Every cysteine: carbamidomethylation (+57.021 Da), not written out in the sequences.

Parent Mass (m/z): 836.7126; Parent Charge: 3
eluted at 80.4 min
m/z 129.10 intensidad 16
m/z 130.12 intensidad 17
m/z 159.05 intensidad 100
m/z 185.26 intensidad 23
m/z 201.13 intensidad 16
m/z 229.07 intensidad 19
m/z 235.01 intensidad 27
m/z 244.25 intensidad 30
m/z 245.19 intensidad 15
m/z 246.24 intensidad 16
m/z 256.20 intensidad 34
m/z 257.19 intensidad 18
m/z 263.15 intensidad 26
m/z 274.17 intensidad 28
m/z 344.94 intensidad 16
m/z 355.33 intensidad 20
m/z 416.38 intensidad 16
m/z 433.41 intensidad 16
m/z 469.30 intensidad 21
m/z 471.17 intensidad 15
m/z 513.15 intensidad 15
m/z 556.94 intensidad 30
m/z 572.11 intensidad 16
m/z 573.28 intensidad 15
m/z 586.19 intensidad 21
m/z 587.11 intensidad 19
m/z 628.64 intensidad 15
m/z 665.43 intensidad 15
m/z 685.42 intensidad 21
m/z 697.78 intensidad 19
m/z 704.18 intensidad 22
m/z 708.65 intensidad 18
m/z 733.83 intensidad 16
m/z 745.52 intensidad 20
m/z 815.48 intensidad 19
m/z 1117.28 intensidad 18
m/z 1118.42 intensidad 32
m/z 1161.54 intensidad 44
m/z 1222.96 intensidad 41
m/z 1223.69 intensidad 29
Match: WSWEDWSDCLTQDLESPKPK isolated at M+1 (prob. 80%) / WSWEDWSDCLTQ[Deamidated]DLESPKPK (prob. 10%)
Deamidation and a 13C precursor both add about 1 Da.
Source protein: Nuclear cap-binding protein subunit 1 (Ncbp1, Q3UYV9) | Protein's organism: Mus musculus | Observed mass: 2507.116 Da (M+1 peak)
Explained peaks, assuming the first: 244.25 -> y2, 469.30 -> y4, 685.42 -> y6, 572.11 -> y10(2+), 628.64 -> y11(2+), 708.65 -> y12(2+), 745.52 -> y18(3+), 274.17 -> b2, 704.18 -> b5, 733.83 -> b11(2+), 129.10 -> y1-18, 130.12 -> y1-17, 355.33 -> y3-17, 256.20 -> b2-18, 246.24 -> a2, 159.05 -> W immonium

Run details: The specimen is from Mus musculus. Experimental condition: material: retina; genotype: RhoP23H/WT heterozygous; health: retinitis pigmentosa model (autosomal dominant). Proteolysis was carried out with trypsin. For these measurements the instrument was Orbitrap Fusion Lumos and fragmentation was done by HCD. Low-resolution MS/MS; allow 0.5 m/z on fragment masses.